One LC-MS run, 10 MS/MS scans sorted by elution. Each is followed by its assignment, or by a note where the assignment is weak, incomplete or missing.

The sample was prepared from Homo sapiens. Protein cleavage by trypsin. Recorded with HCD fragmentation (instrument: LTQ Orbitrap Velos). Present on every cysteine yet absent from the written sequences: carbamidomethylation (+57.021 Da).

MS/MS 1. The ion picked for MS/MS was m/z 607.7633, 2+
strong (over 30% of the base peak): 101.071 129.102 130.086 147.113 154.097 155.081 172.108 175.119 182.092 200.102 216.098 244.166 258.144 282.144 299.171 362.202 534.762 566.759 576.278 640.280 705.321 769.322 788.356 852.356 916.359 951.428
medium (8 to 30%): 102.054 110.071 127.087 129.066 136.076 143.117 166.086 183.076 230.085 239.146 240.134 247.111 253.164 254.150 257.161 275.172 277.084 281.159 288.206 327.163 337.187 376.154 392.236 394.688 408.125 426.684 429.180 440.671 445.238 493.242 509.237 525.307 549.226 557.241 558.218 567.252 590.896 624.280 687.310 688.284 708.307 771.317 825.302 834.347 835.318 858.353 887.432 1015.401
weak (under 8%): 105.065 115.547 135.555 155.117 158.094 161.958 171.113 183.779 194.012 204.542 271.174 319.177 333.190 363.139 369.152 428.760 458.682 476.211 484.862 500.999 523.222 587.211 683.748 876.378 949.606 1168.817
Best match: QAVM[Oxidation]EMM[Oxidation]SQK
Match confidence: 75%
Other possibilities: QAVM[Oxidation]EM[Oxidation]MSQK - 25%
Observed mass: 1213.512 Da
Peak labels under the best match: y1-H2O (129.102), a2 (172.108), b2 (200.102), y7-CH4SO (852.356), y1 (147.113), b2-H2O (182.092), y6 (769.322), b3-NH3 (282.144), y3 (362.202), y1-NH3 (130.086), y6-CH4SO (705.321), a1 (101.071), y5-CH4SO (576.278), y8-CH4SO (951.428), y2-NH3 (258.144), b3 (299.171), y7 (916.359), y5 (640.280), b2-NH3 (183.076), y4 (509.237), b4-NH3 (429.180), y4-CH4SO (445.238), b3-H2O (281.159), int(M[Oxidation]EM) (408.125), b5-H2O (557.241), y7-CH4SO^2 (426.684), b7-H2O (835.318), y2 (275.172), y2-H2O (257.161), b6-H2O (688.284), b5-NH3 (558.218), y6-H2O^2 (376.154), E immonium (102.054), y7^2 (458.682), a3 (271.174)

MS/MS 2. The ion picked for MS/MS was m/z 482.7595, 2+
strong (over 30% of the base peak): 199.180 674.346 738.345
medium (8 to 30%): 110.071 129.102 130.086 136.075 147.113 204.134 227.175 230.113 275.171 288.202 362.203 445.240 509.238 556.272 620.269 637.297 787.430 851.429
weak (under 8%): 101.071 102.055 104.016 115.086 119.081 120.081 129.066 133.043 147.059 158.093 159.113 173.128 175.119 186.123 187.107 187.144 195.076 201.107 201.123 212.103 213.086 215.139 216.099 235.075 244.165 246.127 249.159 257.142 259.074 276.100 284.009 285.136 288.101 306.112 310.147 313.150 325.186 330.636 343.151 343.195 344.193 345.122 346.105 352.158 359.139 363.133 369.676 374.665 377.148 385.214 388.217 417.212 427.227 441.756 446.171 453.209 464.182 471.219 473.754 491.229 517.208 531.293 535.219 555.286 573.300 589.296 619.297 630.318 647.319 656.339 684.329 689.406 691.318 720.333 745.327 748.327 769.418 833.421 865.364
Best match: LLTQM[Oxidation]SAGK
Match confidence: 99%
Other possibilities: none found
Chemical formula: C40H73N11O14S; Bonds covered: 8 of 8; Observed mass: 963.504 Da
Peak labels: a2 (199.180), y7-CH4SO (674.346), y7 (738.345), y5 (509.238), b2 (227.175), y4 (362.203), y1-H2O (129.102), y5-CH4SO (445.240), int(TQ) (230.113), y2 (204.134), y1 (147.113), y6 (637.297), y8-CH4SO (787.430), y3 (275.171), y6-NH3 (620.269), y8 (851.429), y1-NH3 (130.086), y6-CH4SO (573.300), int(M[Oxidation]S) (235.075), Q immonium (101.071), int(LT-CO) (187.144), int(TQM[Oxidation]) (377.148), y7^2 (369.676), y2-H2O (186.123), int(TQ-H2O) (212.103), y8-H2O^2 (417.212), y7-H2O (720.333), int(LT) (215.139), y8-H2O (833.421), int(M[Oxidation]SA) (306.112), int(QM[Oxidation]) (276.100), int(TQM[Oxidation]S) (464.182), y2-NH3 (187.107), int(LTQ-H2O) (325.186), int(QM[Oxidation]S) (363.133), parent-H2O^2 (473.754), y6-H2O^2 (310.147), y4-H2O (344.193), y5-H2O (491.229), int(AG) (129.066), int(LTQ) (343.195), int(SAG) (216.099), int(M[Oxidation]SA-H2O) (288.101), int(QM[Oxidation]S-H2O) (345.122), int(TQM[Oxidation]-H2O) (359.139)

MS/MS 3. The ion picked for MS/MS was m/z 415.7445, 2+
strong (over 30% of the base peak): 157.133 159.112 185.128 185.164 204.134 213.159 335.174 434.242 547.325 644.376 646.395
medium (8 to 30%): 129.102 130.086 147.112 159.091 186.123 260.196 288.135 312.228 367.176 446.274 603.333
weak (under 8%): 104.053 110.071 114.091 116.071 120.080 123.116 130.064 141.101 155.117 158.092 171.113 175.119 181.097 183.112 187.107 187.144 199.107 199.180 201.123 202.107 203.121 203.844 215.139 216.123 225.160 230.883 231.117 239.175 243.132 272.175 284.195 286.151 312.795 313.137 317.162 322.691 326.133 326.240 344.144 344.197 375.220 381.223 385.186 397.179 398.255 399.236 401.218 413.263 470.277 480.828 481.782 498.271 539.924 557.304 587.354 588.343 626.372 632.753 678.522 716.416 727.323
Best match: SVPTWLK
Match confidence: 80%
Other possibilities: none found
Observed mass: 829.474 Da
Peak labels: a2 (159.112), y5 (644.376), y4 (547.325), y1-H2O (129.102), y1 (147.112), y2 (260.196), W immonium (159.091), int(PTW-H2O) (367.176), y3 (446.274), y1-NH3 (130.086), int(PTW) (385.186), b2 (187.107), y5^2 (322.691), int(PTWL) (498.271), int(TWL) (401.218)

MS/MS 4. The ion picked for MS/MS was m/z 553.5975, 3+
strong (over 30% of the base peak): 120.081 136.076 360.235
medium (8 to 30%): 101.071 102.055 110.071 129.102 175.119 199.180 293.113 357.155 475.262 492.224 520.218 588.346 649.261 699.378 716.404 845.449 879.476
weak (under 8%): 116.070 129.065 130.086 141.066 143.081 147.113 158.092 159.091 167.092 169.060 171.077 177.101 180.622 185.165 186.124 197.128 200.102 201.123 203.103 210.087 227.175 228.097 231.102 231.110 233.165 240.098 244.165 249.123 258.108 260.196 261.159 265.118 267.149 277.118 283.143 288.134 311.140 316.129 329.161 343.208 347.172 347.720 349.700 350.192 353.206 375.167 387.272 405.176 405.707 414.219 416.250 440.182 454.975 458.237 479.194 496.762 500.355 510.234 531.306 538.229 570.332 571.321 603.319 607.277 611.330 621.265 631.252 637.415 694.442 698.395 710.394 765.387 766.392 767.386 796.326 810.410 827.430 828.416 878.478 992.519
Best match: unidentified
Observed mass: 1657.771 Da

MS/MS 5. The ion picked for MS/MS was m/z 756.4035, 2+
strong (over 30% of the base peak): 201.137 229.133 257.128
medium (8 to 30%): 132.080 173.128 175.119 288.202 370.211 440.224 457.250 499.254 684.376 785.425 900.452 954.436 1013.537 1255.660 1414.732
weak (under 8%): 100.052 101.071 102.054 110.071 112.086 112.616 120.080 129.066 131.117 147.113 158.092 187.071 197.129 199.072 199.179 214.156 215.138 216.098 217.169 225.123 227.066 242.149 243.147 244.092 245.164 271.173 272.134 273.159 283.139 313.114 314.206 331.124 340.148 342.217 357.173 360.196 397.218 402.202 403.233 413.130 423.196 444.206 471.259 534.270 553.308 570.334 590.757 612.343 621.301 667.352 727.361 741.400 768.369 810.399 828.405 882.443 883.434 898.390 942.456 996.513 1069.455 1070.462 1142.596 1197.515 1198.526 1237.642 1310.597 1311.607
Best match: unknown
Observed mass: 1510.792 Da

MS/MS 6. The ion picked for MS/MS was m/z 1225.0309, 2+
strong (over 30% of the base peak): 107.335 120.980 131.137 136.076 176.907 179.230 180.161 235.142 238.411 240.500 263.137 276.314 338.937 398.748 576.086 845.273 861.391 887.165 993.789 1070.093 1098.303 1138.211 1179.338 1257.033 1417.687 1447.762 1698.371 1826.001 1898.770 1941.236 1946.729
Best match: no confident match
Observed mass: 2448.047 Da

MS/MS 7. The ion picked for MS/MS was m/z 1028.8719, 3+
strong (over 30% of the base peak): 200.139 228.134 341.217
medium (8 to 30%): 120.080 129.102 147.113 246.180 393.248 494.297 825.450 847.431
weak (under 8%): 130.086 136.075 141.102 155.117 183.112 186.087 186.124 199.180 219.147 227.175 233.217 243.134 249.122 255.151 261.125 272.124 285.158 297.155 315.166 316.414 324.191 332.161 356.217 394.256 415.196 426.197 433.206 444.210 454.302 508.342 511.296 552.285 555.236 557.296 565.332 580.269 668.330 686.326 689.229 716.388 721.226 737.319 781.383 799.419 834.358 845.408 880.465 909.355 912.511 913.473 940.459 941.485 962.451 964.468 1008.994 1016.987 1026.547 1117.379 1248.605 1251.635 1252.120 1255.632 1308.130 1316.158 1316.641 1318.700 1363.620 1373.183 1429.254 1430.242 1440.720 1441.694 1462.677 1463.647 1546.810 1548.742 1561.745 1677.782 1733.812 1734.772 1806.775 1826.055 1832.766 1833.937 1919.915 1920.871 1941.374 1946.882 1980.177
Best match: unassigned
Observed mass: 3083.594 Da

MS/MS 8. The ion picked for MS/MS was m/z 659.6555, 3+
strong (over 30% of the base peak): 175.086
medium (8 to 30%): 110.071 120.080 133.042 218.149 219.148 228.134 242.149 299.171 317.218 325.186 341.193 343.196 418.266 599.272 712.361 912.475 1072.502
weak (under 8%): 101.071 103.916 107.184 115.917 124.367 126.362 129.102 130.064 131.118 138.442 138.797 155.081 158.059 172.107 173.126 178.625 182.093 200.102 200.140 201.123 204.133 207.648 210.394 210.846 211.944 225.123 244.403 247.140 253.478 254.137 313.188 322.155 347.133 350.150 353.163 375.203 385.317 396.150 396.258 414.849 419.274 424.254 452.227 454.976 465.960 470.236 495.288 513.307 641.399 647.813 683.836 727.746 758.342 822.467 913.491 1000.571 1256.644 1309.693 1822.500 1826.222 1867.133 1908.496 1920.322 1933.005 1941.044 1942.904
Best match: unknown
Observed mass: 1975.945 Da

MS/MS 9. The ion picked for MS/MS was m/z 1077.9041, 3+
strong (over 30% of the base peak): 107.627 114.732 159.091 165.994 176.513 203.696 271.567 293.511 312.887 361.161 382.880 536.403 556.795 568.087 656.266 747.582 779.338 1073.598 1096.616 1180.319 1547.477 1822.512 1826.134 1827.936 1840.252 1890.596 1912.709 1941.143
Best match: none found
Observed mass: 3230.690 Da

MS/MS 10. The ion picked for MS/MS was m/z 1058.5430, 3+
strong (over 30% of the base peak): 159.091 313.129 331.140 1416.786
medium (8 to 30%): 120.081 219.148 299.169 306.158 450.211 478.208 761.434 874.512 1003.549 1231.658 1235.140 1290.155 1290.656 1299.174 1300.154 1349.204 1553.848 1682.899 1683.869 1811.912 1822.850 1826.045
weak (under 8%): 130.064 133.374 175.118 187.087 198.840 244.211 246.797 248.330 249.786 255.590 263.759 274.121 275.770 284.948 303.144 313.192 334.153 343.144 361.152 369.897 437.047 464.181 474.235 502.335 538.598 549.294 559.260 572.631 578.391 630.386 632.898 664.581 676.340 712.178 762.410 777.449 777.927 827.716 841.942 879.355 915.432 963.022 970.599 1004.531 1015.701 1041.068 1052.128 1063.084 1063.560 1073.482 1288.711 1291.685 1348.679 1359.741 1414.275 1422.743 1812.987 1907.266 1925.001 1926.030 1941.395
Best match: GSWFVQALCSILEEHGKDLEIMQILTR
Match confidence: 99%
Other possibilities: none found
Chemical formula: C141H225N37O42S2; Bonds covered: 18 of 26; Observed mass: 3172.607 Da
Peak labels: W immonium (159.091), b3-H2O (313.129), b3 (331.140), y12 (1416.786), y13 (1553.848), y21^2 (1235.140), y22-NH3^2 (1290.656), int(WF-CO) (306.158), b4 (478.208), F immonium (120.081), int(VQA) (299.169), y15 (1811.912), y22^2 (1299.174), y10 (1231.658), y7 (874.512), y6 (761.434), y14 (1682.899), y8 (1003.549), a4 (450.211), y22-H2O^2 (1290.155), y1 (175.118), y5 (630.386), int(WF) (334.153), int(LCS-H2O) (343.144), y16 (1925.001), int(LC) (274.121), y11 (1359.741), y18^2 (1063.084), int(LCSI) (474.235), int(LCS) (361.152), y4 (502.335), a3 (303.144), b5-H2O (559.260), y16^2 (963.022), y14^2 (841.942)